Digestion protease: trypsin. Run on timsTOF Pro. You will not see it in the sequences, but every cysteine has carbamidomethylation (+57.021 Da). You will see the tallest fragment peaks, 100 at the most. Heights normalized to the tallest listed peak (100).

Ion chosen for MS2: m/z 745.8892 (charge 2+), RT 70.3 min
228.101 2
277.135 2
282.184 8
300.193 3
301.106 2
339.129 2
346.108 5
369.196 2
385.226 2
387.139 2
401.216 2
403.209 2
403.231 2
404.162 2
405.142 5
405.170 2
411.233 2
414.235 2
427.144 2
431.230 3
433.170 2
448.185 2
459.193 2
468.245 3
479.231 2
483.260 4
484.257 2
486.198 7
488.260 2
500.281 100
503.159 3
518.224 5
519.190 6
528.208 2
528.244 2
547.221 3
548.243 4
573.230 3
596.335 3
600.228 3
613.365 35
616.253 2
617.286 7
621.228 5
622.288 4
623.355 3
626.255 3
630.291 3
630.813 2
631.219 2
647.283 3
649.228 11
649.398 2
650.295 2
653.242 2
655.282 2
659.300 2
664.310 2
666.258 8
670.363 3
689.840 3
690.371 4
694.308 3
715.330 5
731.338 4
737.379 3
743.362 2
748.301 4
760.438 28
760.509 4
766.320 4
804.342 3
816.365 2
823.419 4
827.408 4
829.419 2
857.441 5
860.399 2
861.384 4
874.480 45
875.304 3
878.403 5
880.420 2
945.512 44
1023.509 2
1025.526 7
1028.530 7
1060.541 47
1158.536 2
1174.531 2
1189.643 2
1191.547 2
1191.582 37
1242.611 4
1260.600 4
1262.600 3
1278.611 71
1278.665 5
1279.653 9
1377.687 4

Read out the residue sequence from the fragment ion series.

Precursor m/z 745.8892, charge 2+, neutral mass 1489.764 Da.

y ions: C-terminus first, starting mass water plus a proton (19.018):
y? 403.231: +384.213 = a gap (residues unknown)
y? 500.281: +97.050 = P
y? 613.365: +113.084 = L/I
y? 760.438: +147.073 = F
y? 874.480: +114.042 = N
y? 945.512: +71.032 = A
y? 1060.541: +115.029 = D
y? 1191.582: +131.041 = M
y? 1278.611: +87.029 = S
y? 1377.687: +99.076 = V
From the final y ion to the full peptide (MH+): 113.08 = L/I

b ladder (N-terminus first), start = proton (1.007):
b? 300.193: +299.186 = a gap (residues unknown)
b? 431.230: +131.037 = M
b? 731.338: +300.108 = a gap (could be H + Y, or N + W, in either order)
b? 878.403: +147.065 = F

These singly charged ions give only part of the sequence: LVSMDANFLP<gap 384.213>. Leu and Ile weigh the same, so both are written L.

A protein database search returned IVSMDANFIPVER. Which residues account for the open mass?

384.213: VER, 384.212 by calculation
Calculated mass 1489.760 Da; observed 1489.764 Da.

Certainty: confident, 99%
Fragment ions:
y4	500.28
y11	1278.61
y9	1060.54
y7	874.48
y8	945.51
y10	1191.58
y5	613.37
y6	760.44
b3-18	282.18
internal SMDA	405.14
b8	878.40
y7-17	857.44
b7	731.34
b8-17	861.38
y12	1377.69
y11-18	1260.60
y4-17	483.26
y5-17	596.34
prec-17(2+)	737.38
b3	300.19
b4	431.23
b8-18	860.40
b5-18	528.24
y11-18(2+)	630.81
internal DANF	448.19
y3	403.23